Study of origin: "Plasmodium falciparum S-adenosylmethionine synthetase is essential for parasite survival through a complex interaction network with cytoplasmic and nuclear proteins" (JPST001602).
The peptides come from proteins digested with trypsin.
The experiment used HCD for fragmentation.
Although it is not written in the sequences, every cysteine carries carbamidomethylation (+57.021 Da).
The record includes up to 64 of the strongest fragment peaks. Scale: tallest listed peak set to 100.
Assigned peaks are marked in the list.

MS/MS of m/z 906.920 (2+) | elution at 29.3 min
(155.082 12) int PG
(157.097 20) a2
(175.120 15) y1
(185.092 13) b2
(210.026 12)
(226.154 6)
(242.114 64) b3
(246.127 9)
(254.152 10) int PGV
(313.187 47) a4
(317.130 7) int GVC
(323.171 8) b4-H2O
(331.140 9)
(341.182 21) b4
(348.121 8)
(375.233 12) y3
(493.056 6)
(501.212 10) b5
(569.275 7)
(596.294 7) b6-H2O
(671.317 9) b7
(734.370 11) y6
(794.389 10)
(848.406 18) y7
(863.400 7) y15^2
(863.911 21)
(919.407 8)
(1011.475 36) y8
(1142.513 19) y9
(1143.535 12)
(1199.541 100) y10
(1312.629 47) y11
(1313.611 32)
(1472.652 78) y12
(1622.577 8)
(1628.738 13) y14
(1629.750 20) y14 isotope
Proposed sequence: SPGVCLGMYNTEESIR [99%]
Modifications: only the fixed ones
Theoretical neutral mass: 1811.8182 Da
Intensity explained: 80%
Bond coverage: 12 of 15
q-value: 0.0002